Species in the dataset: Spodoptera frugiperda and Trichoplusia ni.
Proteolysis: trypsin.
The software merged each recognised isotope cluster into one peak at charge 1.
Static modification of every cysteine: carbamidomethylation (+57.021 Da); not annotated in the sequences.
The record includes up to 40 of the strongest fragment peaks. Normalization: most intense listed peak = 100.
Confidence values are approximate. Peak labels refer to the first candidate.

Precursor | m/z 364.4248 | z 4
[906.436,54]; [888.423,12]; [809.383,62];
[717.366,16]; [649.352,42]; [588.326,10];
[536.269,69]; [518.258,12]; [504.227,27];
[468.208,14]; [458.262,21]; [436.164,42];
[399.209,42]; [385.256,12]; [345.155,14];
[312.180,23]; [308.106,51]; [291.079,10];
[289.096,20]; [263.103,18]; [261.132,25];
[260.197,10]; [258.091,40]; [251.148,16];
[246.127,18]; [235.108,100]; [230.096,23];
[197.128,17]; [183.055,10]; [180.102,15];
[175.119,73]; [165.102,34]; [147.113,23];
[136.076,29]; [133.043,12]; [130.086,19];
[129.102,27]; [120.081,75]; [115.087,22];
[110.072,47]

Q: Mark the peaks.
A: {"175.119": "y1 +R", "312.180": "y2 +H", "399.209": "y3 +S", "536.269": "y4 +H", "649.352": "y5 +L", "809.383": "y6 +C", "906.436": "y7 +P", "308.106": "b2 +FC", "436.164": "b3 +Q", "518.258": "y4-H2O", "888.423": "y7-H2O", "230.096": "internal-PC-CO", "251.148": "internal-LH", "258.091": "internal-PC", "289.096": "internal-CQ", "110.072": "immonium H", "120.081": "immonium F", "133.043": "immonium C(cam)"}

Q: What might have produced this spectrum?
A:
* FCQIPCLHSHR [confident]

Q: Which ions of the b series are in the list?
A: b2 and b3.

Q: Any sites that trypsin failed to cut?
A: There are none.